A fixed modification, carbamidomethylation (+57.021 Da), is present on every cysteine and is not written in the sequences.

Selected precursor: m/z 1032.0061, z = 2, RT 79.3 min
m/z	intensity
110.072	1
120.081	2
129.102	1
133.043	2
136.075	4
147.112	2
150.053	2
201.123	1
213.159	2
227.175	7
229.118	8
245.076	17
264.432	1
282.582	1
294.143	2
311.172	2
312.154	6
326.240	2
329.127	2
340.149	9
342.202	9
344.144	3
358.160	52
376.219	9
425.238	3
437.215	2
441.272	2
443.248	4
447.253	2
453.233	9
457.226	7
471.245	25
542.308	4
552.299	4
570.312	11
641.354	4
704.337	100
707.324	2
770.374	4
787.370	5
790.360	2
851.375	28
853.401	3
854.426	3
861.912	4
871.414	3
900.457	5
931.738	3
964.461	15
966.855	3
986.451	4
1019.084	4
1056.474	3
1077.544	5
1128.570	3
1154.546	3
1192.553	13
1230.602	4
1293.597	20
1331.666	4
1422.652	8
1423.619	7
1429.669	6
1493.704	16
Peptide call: EDLLVAETDILM[+15.9949]PCATQK
ID confidence: firm
Other candidates: none close
Error: +0.7 ppm; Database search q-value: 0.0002; Source protein: Glutamate dehydrogenase (bb8, Q9VCN3); Order taken from the database: E1-D2, P13-C14, T16-Q17
Fragment annotation: 129.10 [y(1)-H2O]; 133.04 [imm C(cam)]; 147.11 [y(1)]; 201.12 [internal DL-CO]; 213.16 [internal LV]; 227.18 [internal LL]; 229.12 [internal DL]; 245.08 [b(2)]; 326.24 [internal LLV]; 329.13 [internal PCA]; 340.15 [b(3)-H2O]; 342.20 [internal DLL]; 358.16 [b(3)]; 376.22 [y(3)]; 441.27 [internal DLLV]; 443.25 [a(4)]; 447.25 [y(4)]; 453.23 [b(4)-H2O]; 471.25 [b(4)]; 552.30 [b(5)-H2O]; 570.31 [b(5)]; 641.35 [b(6)]; 704.34 [y(6)]; 787.37 [y(7)-CH4SO]; 851.38 [y(7)]; 900.46 [y(8)-CH4SO]; 964.46 [y(8)]; 986.45 [b(9)]; 1077.54 [y(9)]; 1128.57 [y(10)-CH4SO]; 1192.55 [y(10)]; 1293.60 [y(11)]; 1422.65 [y(12)]; 1493.70 [y(13)]

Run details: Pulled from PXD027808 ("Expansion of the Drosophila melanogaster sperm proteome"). Source organism: Drosophila melanogaster. Sample details: strain: w1118; material: sperm from seminal vesicles; time: 7 days old; medium: cornmeal medium. Peptides were produced with trypsin as the protease. Mass spectrometer: Q Exactive.